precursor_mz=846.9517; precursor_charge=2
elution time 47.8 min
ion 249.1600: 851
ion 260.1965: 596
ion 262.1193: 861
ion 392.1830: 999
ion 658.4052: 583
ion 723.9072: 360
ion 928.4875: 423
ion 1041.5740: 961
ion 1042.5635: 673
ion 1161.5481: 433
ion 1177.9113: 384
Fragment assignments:
260.1965: y2 +IK
928.4875: y7
1041.5740: y8 +I
392.1830: b3 +LYD
249.1600: a2
Best candidate: LYDFIIDYLNYIK (confidence 90%)
Elemental formula: C84H121N15O22
Error: +4.6 ppm
Intensity explained: 54%
Bond coverage: 4 of 12

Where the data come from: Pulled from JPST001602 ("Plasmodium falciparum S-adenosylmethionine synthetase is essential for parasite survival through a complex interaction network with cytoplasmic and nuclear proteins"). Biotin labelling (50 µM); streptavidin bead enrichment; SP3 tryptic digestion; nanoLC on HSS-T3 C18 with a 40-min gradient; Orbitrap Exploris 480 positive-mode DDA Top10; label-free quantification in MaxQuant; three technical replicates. The sample: organism: Plasmodium falciparum; strain: NF54; extract: streptavidin pull-down of biotinylated proteins; method: nanoLC-MS/MS Orbitrap Exploris 480 DDA positive mode. Enzyme: trypsin. Fragmentation | HCD.